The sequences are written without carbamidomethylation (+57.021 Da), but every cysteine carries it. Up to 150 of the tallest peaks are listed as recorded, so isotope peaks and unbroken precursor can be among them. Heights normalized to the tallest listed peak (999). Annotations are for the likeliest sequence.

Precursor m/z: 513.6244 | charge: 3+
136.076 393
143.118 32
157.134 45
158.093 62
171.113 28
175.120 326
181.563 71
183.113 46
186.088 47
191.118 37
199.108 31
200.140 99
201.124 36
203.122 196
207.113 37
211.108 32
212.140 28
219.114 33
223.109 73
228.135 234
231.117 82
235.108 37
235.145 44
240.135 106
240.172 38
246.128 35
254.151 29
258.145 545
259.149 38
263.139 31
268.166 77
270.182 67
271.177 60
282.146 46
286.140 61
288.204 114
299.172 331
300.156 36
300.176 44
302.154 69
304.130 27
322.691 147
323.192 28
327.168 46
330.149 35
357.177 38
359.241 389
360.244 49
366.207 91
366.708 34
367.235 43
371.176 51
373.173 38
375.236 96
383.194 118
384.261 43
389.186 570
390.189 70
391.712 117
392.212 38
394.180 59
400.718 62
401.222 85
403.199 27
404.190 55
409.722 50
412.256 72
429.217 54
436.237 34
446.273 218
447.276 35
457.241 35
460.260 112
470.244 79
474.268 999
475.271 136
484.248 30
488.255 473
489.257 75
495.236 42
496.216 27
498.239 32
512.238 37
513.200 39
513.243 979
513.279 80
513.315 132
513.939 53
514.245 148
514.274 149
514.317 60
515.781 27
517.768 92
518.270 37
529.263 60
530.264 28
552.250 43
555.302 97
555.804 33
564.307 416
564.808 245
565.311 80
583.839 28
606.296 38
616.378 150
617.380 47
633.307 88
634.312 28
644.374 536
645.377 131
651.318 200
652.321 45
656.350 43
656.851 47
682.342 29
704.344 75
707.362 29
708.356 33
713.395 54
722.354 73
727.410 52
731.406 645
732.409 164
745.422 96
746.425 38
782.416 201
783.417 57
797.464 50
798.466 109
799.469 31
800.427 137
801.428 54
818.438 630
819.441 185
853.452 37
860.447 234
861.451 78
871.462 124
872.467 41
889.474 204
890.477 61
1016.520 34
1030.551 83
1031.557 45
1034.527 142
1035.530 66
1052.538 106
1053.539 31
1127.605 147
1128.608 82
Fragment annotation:
y1 +R 175.120
y2 +I 288.204
y3 +S 375.236
y4 +A 446.273
y5 +K[+42.0106] 616.378
y6 +E 745.422
y7 +D 860.447
y8 +K[+42.0106] 1030.551
y8++ 515.781
y9 +P 1127.605
y9++ 564.307
y12++ +NAI 713.395
b2 +IN 228.135
b3 +A 299.172
b4 +I 412.256
y1-NH3 158.093
y6-H2O 727.410
y9-H2O++ 555.302
b2-NH3 211.108
b3-NH3 282.146
a2 200.140
a3 271.177
a4 384.261
internal-PK[+42.0106]D 383.194
internal-PK[+42.0106]DE 512.238
internal-PK[+42.0106]DEK[+42.0106] 682.342
imm(K(ac)) 143.118
b3 isotope 300.176
y4 isotope 447.276
y9-H2O++ isotope 555.804
y9++ isotope 564.808
y9++ 2nd isotope 565.311
y5 isotope 617.380
y6 isotope 746.425
y7 isotope 861.451
y8 isotope 1031.557
y9 isotope 1128.608
Proposed sequence: INAIPK[+42.0106]DEK[+42.0106]ASIR [90%]
Modifications: acetylation on K6 and acetylation on K9 | Elemental formula: C67H115N19O22 | Error: +3.2 ppm | Explained intensity: 24% | Bond coverage: 12 of 12 | Source protein: Importin beta-like protein KAP120 (KAP120, Q02932) | Position in protein: 82-94 | Neutral mass: 1537.851 Da

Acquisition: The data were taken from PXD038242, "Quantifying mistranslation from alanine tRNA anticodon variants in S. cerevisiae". Biological source: Saccharomyces cerevisiae. The sample: material: cells; medium: medium lacking leucine and uracil. Digest: trypsin. Instrument: Orbitrap Eclipse, HCD.